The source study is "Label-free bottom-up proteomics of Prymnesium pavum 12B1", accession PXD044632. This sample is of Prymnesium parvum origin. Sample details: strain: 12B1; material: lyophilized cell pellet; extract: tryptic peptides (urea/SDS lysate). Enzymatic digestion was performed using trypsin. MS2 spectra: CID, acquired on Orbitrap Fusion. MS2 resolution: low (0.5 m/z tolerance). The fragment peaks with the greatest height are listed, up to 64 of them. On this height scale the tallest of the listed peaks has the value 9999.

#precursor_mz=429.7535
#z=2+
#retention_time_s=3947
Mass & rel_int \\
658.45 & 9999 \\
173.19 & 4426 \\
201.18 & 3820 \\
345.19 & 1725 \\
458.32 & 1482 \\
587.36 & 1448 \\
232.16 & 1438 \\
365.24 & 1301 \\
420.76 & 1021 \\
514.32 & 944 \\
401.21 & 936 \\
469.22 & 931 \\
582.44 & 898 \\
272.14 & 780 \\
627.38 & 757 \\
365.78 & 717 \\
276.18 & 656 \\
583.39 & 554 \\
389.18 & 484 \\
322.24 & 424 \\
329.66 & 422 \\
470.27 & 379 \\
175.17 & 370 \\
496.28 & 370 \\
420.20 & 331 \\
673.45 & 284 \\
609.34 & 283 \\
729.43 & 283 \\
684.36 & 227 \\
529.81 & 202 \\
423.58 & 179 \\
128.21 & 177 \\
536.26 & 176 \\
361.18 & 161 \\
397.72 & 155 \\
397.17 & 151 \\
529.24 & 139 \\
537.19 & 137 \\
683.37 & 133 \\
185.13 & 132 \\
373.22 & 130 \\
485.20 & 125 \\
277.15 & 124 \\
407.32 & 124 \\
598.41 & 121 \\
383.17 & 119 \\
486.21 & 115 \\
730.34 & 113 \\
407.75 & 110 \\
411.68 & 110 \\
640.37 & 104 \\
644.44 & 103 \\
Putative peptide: SIAEIIGR, probability 99%
Precursor mass error: -5.4 ppm
Bond coverage: 6 of 7
Source protein: glutamate synthase (ferredoxin) (AB1Y20_015122, A0AB34JWX6)
Protein's organism: Prymnesium parvum
Precursor neutral mass: 857.492 Da
Labelled peaks:
173.19 a2
175.17 y1
201.18 b2
232.16 y2
272.14 b3
329.66 y6(2+)
345.19 y3
401.21 b4
420.76 prec-18(2+)
458.32 y4
496.28 b5-18
514.32 b5
587.36 y5
609.34 b6-18
627.38 b6
658.45 y6
684.36 b7